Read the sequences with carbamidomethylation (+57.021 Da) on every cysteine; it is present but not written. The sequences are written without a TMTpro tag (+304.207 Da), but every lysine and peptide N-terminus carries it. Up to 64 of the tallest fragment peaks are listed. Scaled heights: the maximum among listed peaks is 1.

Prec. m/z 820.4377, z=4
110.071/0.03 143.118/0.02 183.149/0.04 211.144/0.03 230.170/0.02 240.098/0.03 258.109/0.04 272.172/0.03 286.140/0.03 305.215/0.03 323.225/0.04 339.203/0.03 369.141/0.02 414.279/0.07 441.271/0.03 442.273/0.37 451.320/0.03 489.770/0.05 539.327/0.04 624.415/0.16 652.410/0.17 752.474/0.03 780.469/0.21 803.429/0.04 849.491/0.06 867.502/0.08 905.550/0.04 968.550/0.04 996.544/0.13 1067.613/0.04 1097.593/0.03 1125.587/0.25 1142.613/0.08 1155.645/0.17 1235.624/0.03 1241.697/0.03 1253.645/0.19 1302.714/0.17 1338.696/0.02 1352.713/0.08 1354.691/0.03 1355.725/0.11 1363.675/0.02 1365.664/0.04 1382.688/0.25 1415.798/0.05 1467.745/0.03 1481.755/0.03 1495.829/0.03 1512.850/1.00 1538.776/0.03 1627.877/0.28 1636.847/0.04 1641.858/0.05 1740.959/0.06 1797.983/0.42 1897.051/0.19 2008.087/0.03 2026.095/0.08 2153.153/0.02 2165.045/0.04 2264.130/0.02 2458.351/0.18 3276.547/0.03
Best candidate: HPLQSEEQEVGIDPLFSYSNKPR, probability 0.99
Calculated monoisotopic mass: 3277.7228 Da
Measured neutral mass: 3277.722 Da
Order taken from the database: S17-Y18, S19-K21, P22-R23
Annotation:
  272.172 y2
  905.550 y5
  1155.645 y7
  1302.714 y8
  1415.798 y9
  1512.850 y10
  1627.877 y11
  1740.959 y12
  1797.983 y13
  1897.051 y14
  2026.095 y15
  442.273 b1
  539.327 b2
  652.410 b3
  780.469 b4
  867.502 b5
  996.544 b6
  1125.587 b7
  1253.645 b8
  1382.688 b9
  1481.755 b10
  1538.776 b11
  1495.829 y10-NH3
  2008.087 y15-H2O
  849.491 b5-H2O
  489.770 b6-H2O 2+
  1235.624 b8-H2O
  1365.664 b9-NH3
  414.279 a1
  624.415 a3
  752.474 a4
  968.550 a6
  1097.593 a7
  1354.691 a9
  183.149 internal PL-CO
  211.144 internal PL
  240.098 internal EQ-H2O
  258.109 internal EQ
  286.140 internal EVG
  339.203 internal PLQ
  110.071 imm. H
  305.215 whole tag

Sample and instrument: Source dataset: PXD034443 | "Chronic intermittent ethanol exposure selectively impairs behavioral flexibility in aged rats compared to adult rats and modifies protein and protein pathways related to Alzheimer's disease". The sample was taken from Rattus norvegicus. Recorded for this sample: material: hippocampus; time: young adult (8 weeks old at start); tmt mix: ethanol gavage and water gavage rats; fraction: 1. The protease used was trypsin. Note that the instrument was Q Exactive HF.